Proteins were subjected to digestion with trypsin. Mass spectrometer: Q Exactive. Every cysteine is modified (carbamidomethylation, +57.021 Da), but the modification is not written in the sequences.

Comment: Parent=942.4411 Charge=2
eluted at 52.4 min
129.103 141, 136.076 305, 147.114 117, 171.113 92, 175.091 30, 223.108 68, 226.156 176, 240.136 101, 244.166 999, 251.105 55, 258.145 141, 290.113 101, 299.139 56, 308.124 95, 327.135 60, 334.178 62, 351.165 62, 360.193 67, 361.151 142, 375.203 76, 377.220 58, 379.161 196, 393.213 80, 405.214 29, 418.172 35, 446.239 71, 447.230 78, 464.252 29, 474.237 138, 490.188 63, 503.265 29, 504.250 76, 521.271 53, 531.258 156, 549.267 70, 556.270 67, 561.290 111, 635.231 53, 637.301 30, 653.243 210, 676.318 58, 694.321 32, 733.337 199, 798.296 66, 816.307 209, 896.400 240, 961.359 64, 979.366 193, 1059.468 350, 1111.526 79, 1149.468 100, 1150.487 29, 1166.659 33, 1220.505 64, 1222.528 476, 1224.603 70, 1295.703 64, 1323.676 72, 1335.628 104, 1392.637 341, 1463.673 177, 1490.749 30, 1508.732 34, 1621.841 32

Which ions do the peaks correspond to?
147.114 y1 +K, 244.166 y2 +P, 561.290 y5 +TTD, 676.318 y6 +D, 733.337 y7 +G, 896.400 y8 +Y, 1059.468 y9 +Y, 1222.528 y10 +Y, 1335.628 y11 +L, 1392.637 y12 +G, 1463.673 y13 +A, 171.113 b2 +IG, 258.145 b3 +S, 549.267 b6 +YAG, 129.103 y1-H2O, 226.156 y2-H2O, 240.136 b3-H2O, 474.237 b5-H2O, 531.258 b6-H2O, 521.271 a6, 223.108 int. SY-CO, 251.105 int. SY, 290.113 int. GSY-H2O, 299.139 int. YY-CO, 308.124 int. GSY, 327.135 int. YY, 334.178 int. GLY, 379.161 int. GSYA, 405.214 int. YAGL, 136.076 immonium Y

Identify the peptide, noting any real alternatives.
1) IGSYAGLYYYGDTTDPK (confidence 0.99)

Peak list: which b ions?
b2, b3 and b6.

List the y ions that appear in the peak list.
y1, y2, y5, y6, y7, y8, y9, y10, y11, y12 and y13.

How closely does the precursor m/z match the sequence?
The calculated m/z comes out at 942.4385, for an error of +2.7 ppm.

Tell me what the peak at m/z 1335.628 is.
The ion y11 gives the peak at m/z 1335.628; it corresponds to the last 11 residues (LYYYGDTTDPK), charge 1+.